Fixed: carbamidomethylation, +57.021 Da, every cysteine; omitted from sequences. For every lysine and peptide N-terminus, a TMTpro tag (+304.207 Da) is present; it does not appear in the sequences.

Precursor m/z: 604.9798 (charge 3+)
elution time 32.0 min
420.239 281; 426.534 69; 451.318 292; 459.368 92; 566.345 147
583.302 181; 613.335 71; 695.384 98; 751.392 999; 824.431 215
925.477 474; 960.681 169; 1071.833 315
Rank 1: DYPAHTEEDK
Reliability: 0.99
Elemental formula: C67[13C]14H123N15[15N]4O27 | Mass error: -0.6 ppm | Intensity explained: 79% | Bond coverage: 8 of 9 | Source protein: Regulator of microtubule dynamics protein 1 (RMDN1, Q96DB5) | Position in protein: 288-297 | Species: Homo sapiens | Stretches of unproven order: P3-A4
Peak annotations: b1 at 420.239, y1 at 451.318, y2 at 566.345, b2 at 583.302, y3 at 695.384, b4 at 751.392, y4 at 824.431, y5 at 925.477

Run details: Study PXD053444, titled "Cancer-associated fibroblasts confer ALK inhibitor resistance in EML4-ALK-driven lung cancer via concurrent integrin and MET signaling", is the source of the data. The sample material stems from Homo sapiens. Sample conditions: run type: fraction series; extract: whole proteome (no phospho-enrichment); tmt channels: vehicle (DMSO) or ALK inhibitor (AL1), monoculture or coculture with fibroblasts, 4 replicates each; fraction: 04. The peptides result from digestion with trypsin. Note that the instrument was Q Exactive.